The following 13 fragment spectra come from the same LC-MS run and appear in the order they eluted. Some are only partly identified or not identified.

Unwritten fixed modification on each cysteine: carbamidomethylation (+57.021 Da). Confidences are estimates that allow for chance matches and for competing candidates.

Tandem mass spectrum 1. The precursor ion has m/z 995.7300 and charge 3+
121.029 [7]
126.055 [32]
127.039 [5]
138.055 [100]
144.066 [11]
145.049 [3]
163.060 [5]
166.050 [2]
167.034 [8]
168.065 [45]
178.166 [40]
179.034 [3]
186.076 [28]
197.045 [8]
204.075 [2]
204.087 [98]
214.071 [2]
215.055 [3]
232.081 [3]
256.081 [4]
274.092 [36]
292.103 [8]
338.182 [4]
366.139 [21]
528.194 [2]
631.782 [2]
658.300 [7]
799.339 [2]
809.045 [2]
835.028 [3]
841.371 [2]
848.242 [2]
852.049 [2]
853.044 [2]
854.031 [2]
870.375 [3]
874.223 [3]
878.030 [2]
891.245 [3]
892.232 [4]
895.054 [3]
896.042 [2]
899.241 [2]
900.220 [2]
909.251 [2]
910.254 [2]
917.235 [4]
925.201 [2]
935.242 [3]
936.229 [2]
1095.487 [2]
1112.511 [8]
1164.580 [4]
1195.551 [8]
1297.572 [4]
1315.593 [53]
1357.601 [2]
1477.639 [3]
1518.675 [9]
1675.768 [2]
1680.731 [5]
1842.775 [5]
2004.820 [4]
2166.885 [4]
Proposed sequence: KN[+1872.6505]ASNMEYR (fairly high)
Calculated mass: 2984.1585 Da
Annotated peaks:
- HexNAc fragment, 138.055
- HexNAc fragment, 144.066
- HexNAc-2H2O, 168.065
- HexNAc-H2O, 186.076
- HexNAc, 204.087
- NeuAc-H2O, 274.092
- NeuAc, 292.103
- y2, 338.182
- HexHexNAc, 366.139
- Hex2HexNAc, 528.194
- Y1^2+, 658.300
- y6, 799.339
- y7, 870.375
- Y0, 1112.511
- Y1, 1315.593
- Y2, 1518.675
- Y3, 1680.731
- Y4, 1842.775
- Y5, 2004.820

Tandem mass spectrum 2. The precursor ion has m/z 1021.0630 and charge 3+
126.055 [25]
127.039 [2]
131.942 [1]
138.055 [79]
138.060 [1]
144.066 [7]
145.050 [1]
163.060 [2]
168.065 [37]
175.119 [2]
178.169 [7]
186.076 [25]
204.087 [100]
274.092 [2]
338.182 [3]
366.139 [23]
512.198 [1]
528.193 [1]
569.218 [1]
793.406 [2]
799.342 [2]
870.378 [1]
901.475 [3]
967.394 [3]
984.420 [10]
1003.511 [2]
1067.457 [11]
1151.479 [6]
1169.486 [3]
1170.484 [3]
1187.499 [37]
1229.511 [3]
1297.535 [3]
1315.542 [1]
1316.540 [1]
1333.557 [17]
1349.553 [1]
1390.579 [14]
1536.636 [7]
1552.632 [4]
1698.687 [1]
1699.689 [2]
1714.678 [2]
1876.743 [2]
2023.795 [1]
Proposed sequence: NASNMEYR carrying about 2077 Da of N-glycan of unsettled composition (fairly high)
Annotated peaks:
- HexNAc fragment, 138.055
- HexNAc fragment, 144.066
- HexNAc-2H2O, 168.065
- y1, 175.119
- HexNAc-H2O, 186.076
- HexNAc, 204.087
- y2, 338.182
- HexHexNAc, 366.139
- HexHexNAcFuc, 512.198
- Hex2HexNAc, 528.193
- y6, 799.342
- y7, 870.378
- Y0, 984.420
- Y1, 1187.499
- Y1+Fuc, 1333.557
- Y2, 1390.579
- Y2+Fuc, 1536.636
- Y3, 1552.632
- Y4, 1714.678
- Y5, 1876.743

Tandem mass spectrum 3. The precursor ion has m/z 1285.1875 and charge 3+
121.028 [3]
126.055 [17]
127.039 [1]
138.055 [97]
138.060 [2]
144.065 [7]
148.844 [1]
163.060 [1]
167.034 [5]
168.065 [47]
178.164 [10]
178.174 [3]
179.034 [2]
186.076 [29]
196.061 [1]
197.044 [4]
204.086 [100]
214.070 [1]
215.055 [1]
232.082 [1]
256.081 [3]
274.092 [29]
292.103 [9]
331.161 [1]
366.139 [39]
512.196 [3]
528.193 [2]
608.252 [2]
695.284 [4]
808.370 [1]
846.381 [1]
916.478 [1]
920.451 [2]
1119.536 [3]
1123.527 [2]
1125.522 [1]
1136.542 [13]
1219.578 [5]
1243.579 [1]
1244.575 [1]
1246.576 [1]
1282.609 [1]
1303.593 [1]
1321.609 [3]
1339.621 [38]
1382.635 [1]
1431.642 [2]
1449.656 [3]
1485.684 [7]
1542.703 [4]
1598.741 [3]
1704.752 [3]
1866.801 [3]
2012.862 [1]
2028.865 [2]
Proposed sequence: ITNISSDDSGK carrying about 2717 Da of N-glycan of unsettled composition (fairly high)
Annotated peaks:
- HexNAc fragment, 138.055
- HexNAc fragment, 144.065
- HexNAc-2H2O, 168.065
- HexNAc-H2O, 186.076
- HexNAc, 204.086
- NeuAc-H2O, 274.092
- NeuAc, 292.103
- HexHexNAc, 366.139
- HexHexNAcFuc, 512.196
- Hex2HexNAc, 528.193
- y6, 608.252
- y7, 695.284
- y8, 808.370
- b8, 846.381
- Y0, 1136.542
- Y1, 1339.621
- Y1+Fuc, 1485.684
- Y2, 1542.703
- Y3, 1704.752
- Y4, 1866.801
- Y5, 2028.865

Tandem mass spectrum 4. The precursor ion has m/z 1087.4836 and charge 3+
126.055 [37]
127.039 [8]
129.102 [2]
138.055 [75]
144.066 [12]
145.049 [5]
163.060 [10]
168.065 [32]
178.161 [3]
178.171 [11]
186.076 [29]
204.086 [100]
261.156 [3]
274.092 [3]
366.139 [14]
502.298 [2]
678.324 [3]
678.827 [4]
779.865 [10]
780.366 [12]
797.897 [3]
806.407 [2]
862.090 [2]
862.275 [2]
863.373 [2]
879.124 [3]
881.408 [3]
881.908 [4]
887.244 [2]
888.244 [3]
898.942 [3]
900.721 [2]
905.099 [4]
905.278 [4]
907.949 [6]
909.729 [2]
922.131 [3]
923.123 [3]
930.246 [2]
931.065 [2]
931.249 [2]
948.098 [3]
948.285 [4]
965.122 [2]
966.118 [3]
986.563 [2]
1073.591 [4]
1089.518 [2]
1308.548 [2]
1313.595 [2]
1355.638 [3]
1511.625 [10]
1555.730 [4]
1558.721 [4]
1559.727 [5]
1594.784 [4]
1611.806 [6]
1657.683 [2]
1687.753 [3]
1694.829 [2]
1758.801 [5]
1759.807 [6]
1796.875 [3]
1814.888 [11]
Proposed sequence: EASN[+1647.6132]HSSGAGLVQINK via the M+1 peak (fairly high)
Calculated mass: 3258.4145 Da
Annotated peaks:
- y1-H2O, 129.102
- HexNAc fragment, 138.055
- HexNAc fragment, 144.066
- HexNAc-2H2O, 168.065
- HexNAc-H2O, 186.076
- HexNAc, 204.086
- y2, 261.156
- HexHexNAc, 366.139
- y4, 502.298
- Y0^2+, 806.407
- Y1^2+, 907.949
- y10, 986.563
- y11, 1073.591
- Y0, 1611.806
- Y1, 1814.888

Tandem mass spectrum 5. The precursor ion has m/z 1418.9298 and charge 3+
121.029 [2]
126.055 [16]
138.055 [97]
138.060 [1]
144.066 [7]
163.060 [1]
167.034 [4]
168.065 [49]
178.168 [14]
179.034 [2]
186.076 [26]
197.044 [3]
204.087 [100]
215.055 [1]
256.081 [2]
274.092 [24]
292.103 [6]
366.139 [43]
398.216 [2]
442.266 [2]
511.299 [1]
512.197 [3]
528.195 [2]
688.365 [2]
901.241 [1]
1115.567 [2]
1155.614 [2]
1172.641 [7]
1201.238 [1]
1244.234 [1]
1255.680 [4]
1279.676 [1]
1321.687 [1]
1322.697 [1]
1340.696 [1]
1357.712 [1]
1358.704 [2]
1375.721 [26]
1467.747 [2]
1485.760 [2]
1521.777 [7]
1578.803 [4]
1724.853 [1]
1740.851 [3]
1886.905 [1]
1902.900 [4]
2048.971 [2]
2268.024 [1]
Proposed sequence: LVNSTFLHNK, glycosylated (about 3082 Da of glycan, composition uncertain) (fairly high)
Annotated peaks:
- HexNAc fragment, 138.055
- HexNAc fragment, 144.066
- HexNAc-2H2O, 168.065
- HexNAc-H2O, 186.076
- HexNAc, 204.087
- NeuAc-H2O, 274.092
- NeuAc, 292.103
- HexHexNAc, 366.139
- y3, 398.216
- y4, 511.299
- HexHexNAcFuc, 512.197
- Hex2HexNAc, 528.195
- Y1^2+, 688.365
- Y0, 1172.641
- Y1, 1375.721
- Y1+Fuc, 1521.777
- Y2, 1578.803
- Y2+Fuc, 1724.853
- Y3, 1740.851
- Y4, 1902.900

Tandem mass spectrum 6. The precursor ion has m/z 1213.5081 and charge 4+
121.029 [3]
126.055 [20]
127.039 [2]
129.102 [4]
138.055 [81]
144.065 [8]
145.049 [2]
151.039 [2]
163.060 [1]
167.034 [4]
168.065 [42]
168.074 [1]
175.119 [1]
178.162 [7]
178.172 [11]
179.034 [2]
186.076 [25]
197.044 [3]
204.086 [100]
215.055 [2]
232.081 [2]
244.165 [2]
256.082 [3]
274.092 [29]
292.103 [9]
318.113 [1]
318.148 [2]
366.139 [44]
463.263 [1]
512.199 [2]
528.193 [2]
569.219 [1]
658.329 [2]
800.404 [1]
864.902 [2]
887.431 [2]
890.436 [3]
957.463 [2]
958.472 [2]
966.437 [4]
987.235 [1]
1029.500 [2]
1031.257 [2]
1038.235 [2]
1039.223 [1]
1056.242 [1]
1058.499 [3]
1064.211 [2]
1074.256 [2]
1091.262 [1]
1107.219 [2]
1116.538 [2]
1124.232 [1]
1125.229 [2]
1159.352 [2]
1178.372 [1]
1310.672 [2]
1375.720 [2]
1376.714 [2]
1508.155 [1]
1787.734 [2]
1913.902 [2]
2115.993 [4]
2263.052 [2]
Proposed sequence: unknown

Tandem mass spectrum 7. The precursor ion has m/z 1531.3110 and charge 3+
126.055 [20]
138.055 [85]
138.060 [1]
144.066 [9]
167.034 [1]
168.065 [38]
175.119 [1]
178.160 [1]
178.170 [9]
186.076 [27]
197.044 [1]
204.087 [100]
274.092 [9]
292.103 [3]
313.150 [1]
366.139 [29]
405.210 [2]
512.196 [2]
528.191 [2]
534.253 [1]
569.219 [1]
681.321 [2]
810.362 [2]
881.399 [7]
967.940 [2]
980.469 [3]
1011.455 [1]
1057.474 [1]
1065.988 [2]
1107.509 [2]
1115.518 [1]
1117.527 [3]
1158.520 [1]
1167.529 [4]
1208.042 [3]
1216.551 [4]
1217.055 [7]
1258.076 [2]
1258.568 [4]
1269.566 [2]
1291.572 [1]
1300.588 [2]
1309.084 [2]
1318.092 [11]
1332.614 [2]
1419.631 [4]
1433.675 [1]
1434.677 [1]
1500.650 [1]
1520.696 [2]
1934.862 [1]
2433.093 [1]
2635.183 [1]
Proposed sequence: SDVPNTSPNSTSQHVAEFETER, glycosylated (about 2159 Da of glycan, composition uncertain), taking the precursor as the M+1 isotope peak (fairly high)
Annotated peaks:
- HexNAc fragment, 138.055
- HexNAc fragment, 144.066
- HexNAc-2H2O, 168.065
- y1, 175.119
- HexNAc-H2O, 186.076
- HexNAc, 204.087
- PNT internal, 313.150
- HexHexNAc, 366.139
- y3, 405.210
- HexHexNAcFuc, 512.196
- Hex2HexNAc, 528.191
- y4, 534.253
- y5, 681.321
- y6, 810.362
- y7, 881.399
- y8, 980.469
- y19-NH3^2+, 1057.474
- y19^2+, 1065.988
- y20^2+, 1115.518
- y9, 1117.527
- Y0^2+, 1216.551
- Y0^2+ isotope, 1217.055
- Y1^2+, 1318.092
- y11, 1332.614
- Y2^2+, 1419.631
- y12, 1433.675
- y12 isotope, 1434.677
- Y3^2+, 1500.650
- y13, 1520.696
- Y1, 2635.183

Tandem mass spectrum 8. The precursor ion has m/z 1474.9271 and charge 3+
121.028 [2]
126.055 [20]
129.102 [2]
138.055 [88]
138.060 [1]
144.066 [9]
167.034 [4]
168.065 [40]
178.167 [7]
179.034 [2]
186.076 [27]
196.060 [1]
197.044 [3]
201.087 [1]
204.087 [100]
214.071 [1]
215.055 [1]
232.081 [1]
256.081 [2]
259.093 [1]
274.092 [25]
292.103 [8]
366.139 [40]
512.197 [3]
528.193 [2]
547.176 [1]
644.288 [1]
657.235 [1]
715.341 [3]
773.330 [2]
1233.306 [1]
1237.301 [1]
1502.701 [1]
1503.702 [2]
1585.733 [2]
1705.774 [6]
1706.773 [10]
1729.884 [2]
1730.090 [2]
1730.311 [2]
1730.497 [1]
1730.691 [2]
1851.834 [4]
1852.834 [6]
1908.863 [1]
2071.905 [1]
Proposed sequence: no peptide assigned

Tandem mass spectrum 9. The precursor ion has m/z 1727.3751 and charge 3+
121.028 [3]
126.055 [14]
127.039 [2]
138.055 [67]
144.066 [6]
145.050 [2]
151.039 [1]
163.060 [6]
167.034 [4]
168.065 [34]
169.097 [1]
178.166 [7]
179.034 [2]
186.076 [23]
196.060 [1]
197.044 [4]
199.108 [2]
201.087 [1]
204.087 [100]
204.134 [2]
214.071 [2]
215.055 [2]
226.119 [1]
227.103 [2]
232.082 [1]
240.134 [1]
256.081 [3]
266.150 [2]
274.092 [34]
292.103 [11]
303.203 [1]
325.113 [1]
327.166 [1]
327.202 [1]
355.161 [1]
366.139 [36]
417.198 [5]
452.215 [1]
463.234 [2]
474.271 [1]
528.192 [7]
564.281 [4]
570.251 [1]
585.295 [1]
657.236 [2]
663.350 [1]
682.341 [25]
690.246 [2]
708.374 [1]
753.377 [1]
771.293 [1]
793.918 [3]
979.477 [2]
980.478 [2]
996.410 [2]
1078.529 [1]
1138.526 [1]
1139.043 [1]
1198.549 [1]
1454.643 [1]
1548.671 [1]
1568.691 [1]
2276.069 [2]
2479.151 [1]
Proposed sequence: unassigned

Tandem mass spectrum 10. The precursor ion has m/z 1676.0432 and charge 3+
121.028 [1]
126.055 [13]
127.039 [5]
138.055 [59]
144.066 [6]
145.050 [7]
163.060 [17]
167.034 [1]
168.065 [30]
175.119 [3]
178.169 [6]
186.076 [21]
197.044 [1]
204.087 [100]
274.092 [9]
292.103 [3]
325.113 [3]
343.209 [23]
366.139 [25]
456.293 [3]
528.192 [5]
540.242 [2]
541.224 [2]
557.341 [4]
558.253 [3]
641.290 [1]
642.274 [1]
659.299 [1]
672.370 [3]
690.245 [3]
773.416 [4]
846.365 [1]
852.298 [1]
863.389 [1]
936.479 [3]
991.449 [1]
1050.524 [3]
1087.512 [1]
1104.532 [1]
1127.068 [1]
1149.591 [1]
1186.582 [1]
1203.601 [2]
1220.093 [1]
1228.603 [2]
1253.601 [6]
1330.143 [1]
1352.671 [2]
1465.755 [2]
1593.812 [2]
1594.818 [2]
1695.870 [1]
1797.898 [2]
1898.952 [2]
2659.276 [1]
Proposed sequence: ESGANVTGFQLVNYTDTIPAR plus an N-glycan of composition HexNAc6Hex6NeuAc2 (+2772.984 Da), site not determined (fairly high)
Annotated peaks:
- HexNAc fragment, 138.055
- HexNAc fragment, 144.066
- HexNAc-2H2O, 168.065
- y1, 175.119
- HexNAc-H2O, 186.076
- HexNAc, 204.087
- NeuAc-H2O, 274.092
- NeuAc, 292.103
- y3, 343.209
- HexHexNAc, 366.139
- y4, 456.293
- Hex2HexNAc, 528.192
- b6-H2O, 540.242
- b6-NH3, 541.224
- y5, 557.341
- b6, 558.253
- b7-H2O, 641.290
- b7-NH3, 642.274
- b7, 659.299
- y6, 672.370
- y7, 773.416
- b9-NH3, 846.365
- b9, 863.389
- y8, 936.479
- b10, 991.449
- y9, 1050.524
- b11-NH3, 1087.512
- b11, 1104.532
- Y0^2+, 1127.068
- y10, 1149.591
- b12-NH3, 1186.582
- b12, 1203.601
- Y1^2+, 1228.603
- Y2^2+, 1330.143
- y14, 1594.818
- y15, 1695.870
- Y2, 2659.276

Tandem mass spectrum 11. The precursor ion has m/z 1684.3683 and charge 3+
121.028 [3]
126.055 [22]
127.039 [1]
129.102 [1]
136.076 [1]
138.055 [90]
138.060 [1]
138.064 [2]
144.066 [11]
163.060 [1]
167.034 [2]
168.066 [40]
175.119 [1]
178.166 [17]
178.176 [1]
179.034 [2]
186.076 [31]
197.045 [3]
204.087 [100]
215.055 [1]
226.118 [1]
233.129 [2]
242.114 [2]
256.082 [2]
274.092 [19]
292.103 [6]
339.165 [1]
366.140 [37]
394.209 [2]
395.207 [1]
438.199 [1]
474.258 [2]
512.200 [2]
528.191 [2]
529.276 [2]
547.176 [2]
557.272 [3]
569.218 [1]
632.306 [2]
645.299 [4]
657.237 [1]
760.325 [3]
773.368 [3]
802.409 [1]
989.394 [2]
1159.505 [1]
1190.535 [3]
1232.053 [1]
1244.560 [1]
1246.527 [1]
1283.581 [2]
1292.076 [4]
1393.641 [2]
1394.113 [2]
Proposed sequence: FKLDWLGNCSGLNDDSYGYR with an N-glycan of about 2670 Da, composition not settled, taking the precursor as the M+1 isotope peak (fairly high)
Annotated peaks:
- Imm-Y, 136.076
- HexNAc fragment, 138.055
- HexNAc fragment, 144.066
- HexNAc-2H2O, 168.066
- y1, 175.119
- HexNAc-H2O, 186.076
- HexNAc, 204.087
- HexHexNAc, 366.140
- y3, 395.207
- HexHexNAcFuc, 512.200
- Hex2HexNAc, 528.191
- y5, 645.299
- y6, 760.325
- y8, 989.394
- y10, 1159.505
- Y0^2+, 1190.535
- y11, 1246.527
- Y1^2+, 1292.076

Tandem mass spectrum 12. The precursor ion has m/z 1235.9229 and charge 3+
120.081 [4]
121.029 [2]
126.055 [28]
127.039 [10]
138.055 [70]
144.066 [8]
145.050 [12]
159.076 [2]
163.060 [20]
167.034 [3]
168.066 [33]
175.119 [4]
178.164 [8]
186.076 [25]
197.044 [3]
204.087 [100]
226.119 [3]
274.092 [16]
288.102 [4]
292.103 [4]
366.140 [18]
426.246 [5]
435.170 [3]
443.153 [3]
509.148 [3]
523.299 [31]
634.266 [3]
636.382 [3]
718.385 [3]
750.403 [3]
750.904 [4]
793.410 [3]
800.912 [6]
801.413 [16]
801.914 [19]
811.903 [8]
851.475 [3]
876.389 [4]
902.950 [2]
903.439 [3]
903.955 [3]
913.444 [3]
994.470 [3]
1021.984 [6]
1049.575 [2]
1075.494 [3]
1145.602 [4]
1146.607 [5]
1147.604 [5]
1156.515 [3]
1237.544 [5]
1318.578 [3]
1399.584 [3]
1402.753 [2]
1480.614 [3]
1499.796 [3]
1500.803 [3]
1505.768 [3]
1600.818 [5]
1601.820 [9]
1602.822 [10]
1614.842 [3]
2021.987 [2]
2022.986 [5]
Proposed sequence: no peptide assigned

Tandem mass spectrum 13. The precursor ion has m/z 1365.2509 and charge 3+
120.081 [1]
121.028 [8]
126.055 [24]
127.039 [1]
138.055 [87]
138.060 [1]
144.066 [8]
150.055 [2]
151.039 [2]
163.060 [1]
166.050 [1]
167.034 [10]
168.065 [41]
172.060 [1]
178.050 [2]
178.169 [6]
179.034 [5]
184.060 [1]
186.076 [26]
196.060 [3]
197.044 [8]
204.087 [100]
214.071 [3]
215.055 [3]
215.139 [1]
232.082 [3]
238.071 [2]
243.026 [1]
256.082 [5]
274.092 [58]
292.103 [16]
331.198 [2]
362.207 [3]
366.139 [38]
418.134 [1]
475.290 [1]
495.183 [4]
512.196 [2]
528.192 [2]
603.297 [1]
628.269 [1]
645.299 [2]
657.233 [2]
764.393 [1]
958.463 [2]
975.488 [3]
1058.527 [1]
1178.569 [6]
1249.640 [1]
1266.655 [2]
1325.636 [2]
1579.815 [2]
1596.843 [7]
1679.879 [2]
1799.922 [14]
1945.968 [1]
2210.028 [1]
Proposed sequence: TLFLFPNQTGFPSK plus an N-glycan near 2497 Da; its composition is open (fairly high)
Annotated peaks:
- Imm-F, 120.081
- HexNAc fragment, 138.055
- HexNAc fragment, 144.066
- HexNAc-2H2O, 168.065
- HexNAc-H2O, 186.076
- HexNAc, 204.087
- b2, 215.139
- y3, 331.198
- b3, 362.207
- HexHexNAc, 366.139
- b4, 475.290
- HexHexNAcFuc, 512.196
- Hex2HexNAc, 528.192
- PNQTGF internal, 645.299
- y7, 764.393
- y9-NH3, 958.463
- y9, 975.488
- b11, 1266.655
- Y0, 1596.843
- Y1, 1799.922
- Y1+Fuc, 1945.968

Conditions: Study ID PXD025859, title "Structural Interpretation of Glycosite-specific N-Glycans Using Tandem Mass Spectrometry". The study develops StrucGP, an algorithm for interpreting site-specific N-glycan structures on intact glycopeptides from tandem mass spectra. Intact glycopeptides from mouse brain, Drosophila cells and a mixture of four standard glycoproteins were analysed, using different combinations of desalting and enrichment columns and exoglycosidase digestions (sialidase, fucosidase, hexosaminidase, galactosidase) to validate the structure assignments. Recorded for this sample: organism: Mus musculus; material: brain; treatment: untreated; extract: C18 desalting, MAX then HILIC glycopeptide enrichment. The protein sample was treated with trypsin for digestion. MS2 spectra: HCD, acquired on Orbitrap Fusion Lumos.